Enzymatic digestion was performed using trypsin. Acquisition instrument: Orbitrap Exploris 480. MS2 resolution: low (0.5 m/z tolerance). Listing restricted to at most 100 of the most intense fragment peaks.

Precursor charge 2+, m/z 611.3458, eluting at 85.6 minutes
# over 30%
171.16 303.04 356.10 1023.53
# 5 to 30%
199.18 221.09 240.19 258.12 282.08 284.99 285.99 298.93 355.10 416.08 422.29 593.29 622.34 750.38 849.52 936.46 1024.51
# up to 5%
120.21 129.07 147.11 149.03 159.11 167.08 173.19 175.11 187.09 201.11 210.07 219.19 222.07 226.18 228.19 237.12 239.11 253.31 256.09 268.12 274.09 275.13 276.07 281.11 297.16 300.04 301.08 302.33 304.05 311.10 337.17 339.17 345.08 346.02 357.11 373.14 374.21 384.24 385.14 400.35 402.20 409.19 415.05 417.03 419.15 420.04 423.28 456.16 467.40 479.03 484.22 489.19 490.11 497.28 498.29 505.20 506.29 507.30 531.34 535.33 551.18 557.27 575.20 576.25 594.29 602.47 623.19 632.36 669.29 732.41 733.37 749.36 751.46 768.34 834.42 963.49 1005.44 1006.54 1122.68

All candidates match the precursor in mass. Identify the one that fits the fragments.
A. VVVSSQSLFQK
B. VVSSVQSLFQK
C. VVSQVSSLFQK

B
Matching b and y ions: 11 for A, 13 for B and 11 for C.

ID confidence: very strong, 99%
Peak annotations:
mz,ion
147.11,y1
275.13,y2
422.29,y3
535.33,y4
622.34,y5
750.38,y6
849.52,y7
936.46,y8
1023.53,y9
1122.68,y10
199.18,b2
373.14,b4
129.07,y1-H2O
732.41,y6-H2O
733.37,y6-NH3
1006.54,y9-NH3
268.12,b3-H2O
355.10,b4-H2O
669.29,b7-H2O
171.16,a2
423.28,y3 M+1
623.19,y5 M+1
751.46,y6 M+1
1024.51,y9 M+1